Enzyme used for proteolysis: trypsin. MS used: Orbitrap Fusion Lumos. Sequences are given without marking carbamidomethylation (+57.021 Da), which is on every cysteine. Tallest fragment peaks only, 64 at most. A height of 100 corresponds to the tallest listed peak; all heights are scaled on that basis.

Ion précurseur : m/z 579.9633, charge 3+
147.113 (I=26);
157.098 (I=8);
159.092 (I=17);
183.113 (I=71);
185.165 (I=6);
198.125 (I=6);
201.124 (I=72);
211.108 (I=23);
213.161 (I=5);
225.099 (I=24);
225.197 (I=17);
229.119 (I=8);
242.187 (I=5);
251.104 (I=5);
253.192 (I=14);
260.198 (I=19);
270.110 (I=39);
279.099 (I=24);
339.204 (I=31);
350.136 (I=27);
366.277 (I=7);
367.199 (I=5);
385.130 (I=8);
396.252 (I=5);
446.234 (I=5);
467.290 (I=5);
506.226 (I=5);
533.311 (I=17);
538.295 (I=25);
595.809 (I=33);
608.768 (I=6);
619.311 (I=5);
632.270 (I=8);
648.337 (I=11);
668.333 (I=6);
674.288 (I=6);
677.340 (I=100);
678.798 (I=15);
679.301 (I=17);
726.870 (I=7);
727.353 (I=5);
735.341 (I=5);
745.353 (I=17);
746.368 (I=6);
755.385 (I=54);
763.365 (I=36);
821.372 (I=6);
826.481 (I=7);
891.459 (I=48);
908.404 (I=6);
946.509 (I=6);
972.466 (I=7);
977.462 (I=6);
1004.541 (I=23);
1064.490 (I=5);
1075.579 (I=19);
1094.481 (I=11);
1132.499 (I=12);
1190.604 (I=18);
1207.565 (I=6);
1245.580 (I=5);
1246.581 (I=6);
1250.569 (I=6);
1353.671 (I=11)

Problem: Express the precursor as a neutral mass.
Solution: 1736.868 Da, calculated as (m/z − 1.00728) × 3.

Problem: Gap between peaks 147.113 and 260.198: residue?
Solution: Observed 113.085, residue mass 113.084, matched to leucine or isoleucine (L/I).

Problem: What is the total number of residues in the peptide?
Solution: A total of 15 residues.

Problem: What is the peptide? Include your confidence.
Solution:
- EVGVYDALKDDSWLK, very strong, 99%

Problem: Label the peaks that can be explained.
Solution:
m/z 147.113: y1
m/z 260.198: y2
m/z 533.311: y4
m/z 648.337: y5
m/z 763.365: y6
m/z 891.459: y7
m/z 446.234: y7^2
m/z 1004.541: y8
m/z 1075.579: y9
m/z 538.295: y9^2
m/z 1190.604: y10
m/z 595.809: y10^2
m/z 1353.671: y11
m/z 677.340: y11^2
m/z 726.870: y12^2
m/z 755.385: y13^2
m/z 229.119: b2
m/z 242.187: y2-18
m/z 745.353: y6-18
m/z 668.333: y11-18^2
m/z 211.108: b2-18
m/z 367.199: b4-18
m/z 201.124: a2
m/z 157.098: VG internal
m/z 251.104: YD-28 internal
m/z 279.099: YD internal
m/z 350.136: YDA internal
m/z 159.092: imm. W

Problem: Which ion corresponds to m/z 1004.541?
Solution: The peak at m/z 1004.541 comes from y8, that is, the last 8 residues (LKDDSWLK), charge 1+.